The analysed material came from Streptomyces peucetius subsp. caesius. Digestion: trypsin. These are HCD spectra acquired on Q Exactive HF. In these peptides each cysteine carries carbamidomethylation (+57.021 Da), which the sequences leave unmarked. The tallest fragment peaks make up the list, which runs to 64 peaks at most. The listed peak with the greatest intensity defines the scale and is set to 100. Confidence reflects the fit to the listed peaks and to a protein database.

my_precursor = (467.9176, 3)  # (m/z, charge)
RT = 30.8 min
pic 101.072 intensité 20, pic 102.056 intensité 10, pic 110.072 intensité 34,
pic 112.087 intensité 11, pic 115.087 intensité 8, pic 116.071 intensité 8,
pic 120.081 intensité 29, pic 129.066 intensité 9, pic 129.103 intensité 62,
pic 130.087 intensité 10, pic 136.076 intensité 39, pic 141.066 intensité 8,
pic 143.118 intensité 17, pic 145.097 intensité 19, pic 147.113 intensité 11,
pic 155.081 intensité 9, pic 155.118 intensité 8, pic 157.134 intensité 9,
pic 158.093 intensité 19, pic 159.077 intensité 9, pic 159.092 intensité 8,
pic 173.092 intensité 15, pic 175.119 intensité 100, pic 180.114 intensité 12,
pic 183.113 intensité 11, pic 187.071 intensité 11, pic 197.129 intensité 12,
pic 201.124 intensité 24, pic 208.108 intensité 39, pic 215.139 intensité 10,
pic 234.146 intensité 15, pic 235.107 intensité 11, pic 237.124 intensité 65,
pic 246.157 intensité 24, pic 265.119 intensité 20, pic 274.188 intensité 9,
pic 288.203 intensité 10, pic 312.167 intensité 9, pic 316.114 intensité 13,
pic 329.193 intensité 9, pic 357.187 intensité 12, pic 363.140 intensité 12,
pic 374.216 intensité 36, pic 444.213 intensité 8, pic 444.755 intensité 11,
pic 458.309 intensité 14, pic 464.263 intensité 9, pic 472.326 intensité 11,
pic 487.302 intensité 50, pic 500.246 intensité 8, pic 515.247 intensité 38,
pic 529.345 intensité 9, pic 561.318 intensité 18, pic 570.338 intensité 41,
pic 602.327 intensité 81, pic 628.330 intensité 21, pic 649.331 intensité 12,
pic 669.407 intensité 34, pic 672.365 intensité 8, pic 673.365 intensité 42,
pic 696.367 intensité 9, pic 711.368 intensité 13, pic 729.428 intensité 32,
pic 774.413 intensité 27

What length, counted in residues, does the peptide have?
It has 13 residues.

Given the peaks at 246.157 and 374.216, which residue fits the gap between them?
gap=128.059; residue=glutamine (Q); residue mass=128.059

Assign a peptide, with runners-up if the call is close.
KADEALTADLQAR
Assignment confidence: 0.99

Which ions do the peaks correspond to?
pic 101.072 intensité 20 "Q immonium", pic 102.056 intensité 10 "E immonium", pic 110.072 intensité 34 "?",
pic 112.087 intensité 11 "R-NH3 immonium", pic 115.087 intensité 8 "?", pic 116.071 intensité 8 "?",
pic 120.081 intensité 29 "?", pic 129.066 intensité 9 "?", pic 129.103 intensité 62 "?",
pic 130.087 intensité 10 "?", pic 136.076 intensité 39 "?", pic 141.066 intensité 8 "?",
pic 143.118 intensité 17 "?", pic 145.097 intensité 19 "?", pic 147.113 intensité 11 "?",
pic 155.081 intensité 9 "?", pic 155.118 intensité 8 "?", pic 157.134 intensité 9 "?",
pic 158.093 intensité 19 "y(1)-NH3", pic 159.077 intensité 9 "?", pic 159.092 intensité 8 "?",
pic 173.092 intensité 15 "?", pic 175.119 intensité 100 "y(1)", pic 180.114 intensité 12 "?",
pic 183.113 intensité 11 "b(2)-NH3", pic 187.071 intensité 11 "?", pic 197.129 intensité 12 "?",
pic 201.124 intensité 24 "?", pic 208.108 intensité 39 "?", pic 215.139 intensité 10 "?",
pic 234.146 intensité 15 "?", pic 235.107 intensité 11 "?", pic 237.124 intensité 65 "?",
pic 246.157 intensité 24 "y(2)", pic 265.119 intensité 20 "?", pic 274.188 intensité 9 "?",
pic 288.203 intensité 10 "?", pic 312.167 intensité 9 "?", pic 316.114 intensité 13 "ADE internal",
pic 329.193 intensité 9 "?", pic 357.187 intensité 12 "y(3)-NH3", pic 363.140 intensité 12 "?",
pic 374.216 intensité 36 "y(3)", pic 444.213 intensité 8 "b(4)", pic 444.755 intensité 11 "?",
pic 458.309 intensité 14 "?", pic 464.263 intensité 9 "?", pic 472.326 intensité 11 "?",
pic 487.302 intensité 50 "y(4)", pic 500.246 intensité 8 "?", pic 515.247 intensité 38 "b(5)",
pic 529.345 intensité 9 "?", pic 561.318 intensité 18 "?", pic 570.338 intensité 41 "?",
pic 602.327 intensité 81 "y(5)", pic 628.330 intensité 21 "b(6)", pic 649.331 intensité 12 "?",
pic 669.407 intensité 34 "?", pic 672.365 intensité 8 "?", pic 673.365 intensité 42 "y(6)",
pic 696.367 intensité 9 "?", pic 711.368 intensité 13 "b(7)-H2O", pic 729.428 intensité 32 "?",
pic 774.413 intensité 27 "y(7)"

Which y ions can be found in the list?
y1, y2, y3, y4, y5, y6 and y7.

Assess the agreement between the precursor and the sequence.
From the calculated m/z, 467.9159, an error of +3.6 ppm follows.

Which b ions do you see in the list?
b4, b5 and b6.